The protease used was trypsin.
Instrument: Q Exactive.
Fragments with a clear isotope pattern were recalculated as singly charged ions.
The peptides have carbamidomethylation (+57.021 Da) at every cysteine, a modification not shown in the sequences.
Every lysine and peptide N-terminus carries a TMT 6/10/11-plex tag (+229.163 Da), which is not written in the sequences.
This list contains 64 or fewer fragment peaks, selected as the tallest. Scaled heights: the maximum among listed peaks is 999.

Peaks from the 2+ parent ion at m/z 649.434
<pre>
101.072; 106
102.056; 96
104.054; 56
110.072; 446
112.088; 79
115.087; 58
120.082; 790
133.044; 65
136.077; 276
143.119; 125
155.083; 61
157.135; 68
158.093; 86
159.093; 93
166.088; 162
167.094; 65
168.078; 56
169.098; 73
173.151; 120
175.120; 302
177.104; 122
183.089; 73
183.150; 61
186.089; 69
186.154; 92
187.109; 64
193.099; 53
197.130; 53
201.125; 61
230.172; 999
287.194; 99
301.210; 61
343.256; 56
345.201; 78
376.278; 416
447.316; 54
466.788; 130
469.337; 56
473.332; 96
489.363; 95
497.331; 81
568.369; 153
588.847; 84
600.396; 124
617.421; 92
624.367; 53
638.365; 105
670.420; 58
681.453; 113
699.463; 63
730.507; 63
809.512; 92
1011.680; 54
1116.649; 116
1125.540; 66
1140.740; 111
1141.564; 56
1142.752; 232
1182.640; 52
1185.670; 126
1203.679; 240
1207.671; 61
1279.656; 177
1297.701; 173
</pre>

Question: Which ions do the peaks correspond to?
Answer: 101.072 [imm(Q)], 230.172 [whole tag], 287.194 [b1], 376.278 [y1], 469.337 [a3], 489.363 [y2], 497.331 [b3], 568.369 [b4], 600.396 [y3-17], 617.421 [y3], 681.453 [b5], 730.507 [y4], 809.512 [b6], 1011.680 [y7]

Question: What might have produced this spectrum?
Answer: GPLAIQLK
Certainty: 0.99